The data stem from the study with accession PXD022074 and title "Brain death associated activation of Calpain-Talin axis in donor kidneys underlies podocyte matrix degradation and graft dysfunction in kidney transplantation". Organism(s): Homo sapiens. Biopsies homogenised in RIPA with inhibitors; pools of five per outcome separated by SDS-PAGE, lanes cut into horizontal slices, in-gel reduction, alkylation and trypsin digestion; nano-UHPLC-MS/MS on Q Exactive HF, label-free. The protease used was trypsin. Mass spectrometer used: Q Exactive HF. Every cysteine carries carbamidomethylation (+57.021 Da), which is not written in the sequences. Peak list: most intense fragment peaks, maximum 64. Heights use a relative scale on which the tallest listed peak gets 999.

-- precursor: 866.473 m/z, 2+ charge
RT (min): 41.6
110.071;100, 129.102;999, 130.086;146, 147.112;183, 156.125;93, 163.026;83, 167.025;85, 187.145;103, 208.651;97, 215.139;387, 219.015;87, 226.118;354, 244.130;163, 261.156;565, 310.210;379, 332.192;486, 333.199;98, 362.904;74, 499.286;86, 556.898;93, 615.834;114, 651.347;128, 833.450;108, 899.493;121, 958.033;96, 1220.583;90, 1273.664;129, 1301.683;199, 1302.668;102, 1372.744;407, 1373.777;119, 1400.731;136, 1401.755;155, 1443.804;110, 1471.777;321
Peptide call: LTIYDARPSVNAVANK (confidence 90%)
Modifications: none
Cleavages seen: 7 of 15
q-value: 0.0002
Species: Homo sapiens
Order not fixed by the main ion series: L1-T2, I3-R7, P8-N11
What each peak is: 129.102 -> y1-H2O; 261.156 -> y2; 332.192 -> y3; 215.139 -> b2; 310.210 -> b3-H2O; 1471.777 -> b14; 1301.683 -> b12; 147.112 -> y1; 244.130 -> y2-NH3; 130.086 -> y1-NH3; 651.347 -> b12++; 899.493 -> y9; 615.834 -> b11++; 833.450 -> b7; 187.145 -> a2